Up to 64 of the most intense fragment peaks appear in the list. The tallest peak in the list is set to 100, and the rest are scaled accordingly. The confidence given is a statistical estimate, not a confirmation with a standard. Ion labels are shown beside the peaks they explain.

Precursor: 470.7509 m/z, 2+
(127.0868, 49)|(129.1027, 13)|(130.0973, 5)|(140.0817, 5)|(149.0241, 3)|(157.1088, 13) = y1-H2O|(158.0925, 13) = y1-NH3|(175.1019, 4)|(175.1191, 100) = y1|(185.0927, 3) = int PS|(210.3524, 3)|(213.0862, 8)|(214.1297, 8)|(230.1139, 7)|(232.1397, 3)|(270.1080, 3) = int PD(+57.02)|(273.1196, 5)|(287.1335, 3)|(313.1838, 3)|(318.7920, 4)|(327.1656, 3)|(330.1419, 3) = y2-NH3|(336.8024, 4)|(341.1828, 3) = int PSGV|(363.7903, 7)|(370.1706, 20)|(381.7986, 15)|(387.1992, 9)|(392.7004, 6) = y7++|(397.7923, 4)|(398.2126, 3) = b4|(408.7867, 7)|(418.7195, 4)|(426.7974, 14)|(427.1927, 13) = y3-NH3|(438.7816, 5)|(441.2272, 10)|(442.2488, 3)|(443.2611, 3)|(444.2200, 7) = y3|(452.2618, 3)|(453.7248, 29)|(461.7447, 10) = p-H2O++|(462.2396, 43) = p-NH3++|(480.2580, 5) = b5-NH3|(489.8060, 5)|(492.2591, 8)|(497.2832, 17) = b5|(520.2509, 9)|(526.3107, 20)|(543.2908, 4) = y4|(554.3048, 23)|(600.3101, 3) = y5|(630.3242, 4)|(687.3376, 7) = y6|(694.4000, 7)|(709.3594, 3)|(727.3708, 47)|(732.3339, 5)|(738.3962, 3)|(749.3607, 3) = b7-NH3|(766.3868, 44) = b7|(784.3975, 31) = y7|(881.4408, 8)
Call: RPSGVPD(+57.02)R (likely)

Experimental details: Proteolysis was carried out with trypsin. Data were collected with HCD fragmentation on Q Exactive HF.